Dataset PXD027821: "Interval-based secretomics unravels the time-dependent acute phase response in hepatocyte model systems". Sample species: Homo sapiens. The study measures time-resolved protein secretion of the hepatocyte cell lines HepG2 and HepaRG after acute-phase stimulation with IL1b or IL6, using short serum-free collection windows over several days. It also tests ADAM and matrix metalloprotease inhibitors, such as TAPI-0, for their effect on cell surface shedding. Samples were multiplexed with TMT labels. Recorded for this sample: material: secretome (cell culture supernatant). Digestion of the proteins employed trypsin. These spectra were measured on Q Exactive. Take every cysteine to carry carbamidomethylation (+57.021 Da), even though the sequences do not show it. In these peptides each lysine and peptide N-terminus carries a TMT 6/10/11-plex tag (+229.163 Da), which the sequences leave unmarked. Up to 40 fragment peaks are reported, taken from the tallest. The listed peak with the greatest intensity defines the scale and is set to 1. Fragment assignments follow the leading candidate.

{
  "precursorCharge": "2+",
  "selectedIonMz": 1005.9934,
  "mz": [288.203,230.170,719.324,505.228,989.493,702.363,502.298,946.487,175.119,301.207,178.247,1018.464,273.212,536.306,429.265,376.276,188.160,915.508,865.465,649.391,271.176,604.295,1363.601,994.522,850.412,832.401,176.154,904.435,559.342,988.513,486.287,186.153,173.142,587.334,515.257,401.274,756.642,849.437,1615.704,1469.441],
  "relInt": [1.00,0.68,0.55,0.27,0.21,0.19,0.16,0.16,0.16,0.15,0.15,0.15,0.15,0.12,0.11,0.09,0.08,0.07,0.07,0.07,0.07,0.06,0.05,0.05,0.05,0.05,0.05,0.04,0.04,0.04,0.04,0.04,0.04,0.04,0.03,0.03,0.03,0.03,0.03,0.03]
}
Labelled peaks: 376.276 [y1 +K], 536.306 [y2 +C], 649.391 [y3 +I], 865.465 [y5 +SE], 301.207 [b1 +A], 429.265 [b2 +Q], 486.287 [b3 +G], 587.334 [b4 +T], 702.363 [b5 +D], 1018.464 [b8 +NSD], 273.212 [a1], 401.274 [a2], 559.342 [a4], 230.170 [cleaved tag]
Sequences that fit:
1) AQGTDNSDQSEICK - near certain
Theoretical neutral mass: 2009.9730 Da | Cleavages seen: 10 of 13 | From protein: Thyroid receptor-interacting protein 11 (TRIP11, Q15643) | Residues whose order the peaks leave open: N6-D8, S10-E11